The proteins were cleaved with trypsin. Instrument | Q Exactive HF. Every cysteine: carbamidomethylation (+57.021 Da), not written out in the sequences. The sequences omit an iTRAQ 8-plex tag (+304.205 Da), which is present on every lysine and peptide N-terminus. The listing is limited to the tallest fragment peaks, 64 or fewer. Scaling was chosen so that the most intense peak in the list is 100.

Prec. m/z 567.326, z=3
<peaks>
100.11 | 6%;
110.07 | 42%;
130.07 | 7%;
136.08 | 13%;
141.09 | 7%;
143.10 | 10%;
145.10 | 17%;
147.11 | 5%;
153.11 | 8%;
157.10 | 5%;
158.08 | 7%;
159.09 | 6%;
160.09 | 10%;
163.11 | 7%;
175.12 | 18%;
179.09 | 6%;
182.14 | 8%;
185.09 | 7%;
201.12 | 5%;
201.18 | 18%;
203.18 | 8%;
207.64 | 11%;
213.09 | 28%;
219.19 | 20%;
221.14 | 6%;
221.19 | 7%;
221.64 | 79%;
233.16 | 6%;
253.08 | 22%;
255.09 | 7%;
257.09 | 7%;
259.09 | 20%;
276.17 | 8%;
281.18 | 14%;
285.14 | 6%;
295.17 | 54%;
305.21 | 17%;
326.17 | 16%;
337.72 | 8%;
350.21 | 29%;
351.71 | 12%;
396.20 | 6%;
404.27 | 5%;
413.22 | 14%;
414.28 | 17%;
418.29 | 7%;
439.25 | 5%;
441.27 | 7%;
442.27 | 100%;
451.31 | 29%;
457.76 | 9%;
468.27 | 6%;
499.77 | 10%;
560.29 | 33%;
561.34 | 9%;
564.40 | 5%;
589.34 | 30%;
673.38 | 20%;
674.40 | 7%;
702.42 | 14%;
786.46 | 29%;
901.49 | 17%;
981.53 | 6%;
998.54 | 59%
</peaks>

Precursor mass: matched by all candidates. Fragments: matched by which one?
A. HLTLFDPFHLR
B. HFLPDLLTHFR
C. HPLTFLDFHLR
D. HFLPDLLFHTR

D, that is, HFLPDLLFHTR. How many b and y ions match? 3 for A, 14 for B, 3 for C and 16 for D.

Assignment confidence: near certain, 99%
Interpreted peaks: 175.12 y1, 276.17 y2, 413.22 y3, 560.29 y4, 673.38 y5, 786.46 y6, 901.49 y7, 998.54 y8, 499.77 y8^2, 442.27 b1, 221.64 b1^2, 589.34 b2, 295.17 b2^2, 702.42 b3, 351.71 b3^2, 457.76 b5^2, 396.20 y3-NH3, 414.28 a1, 561.34 a2, 185.09 int PD-CO, 213.09 int PD, 285.14 int FH, 326.17 int LPD, 439.25 int LPDL, 110.07 Imm-H, 305.21 tag ion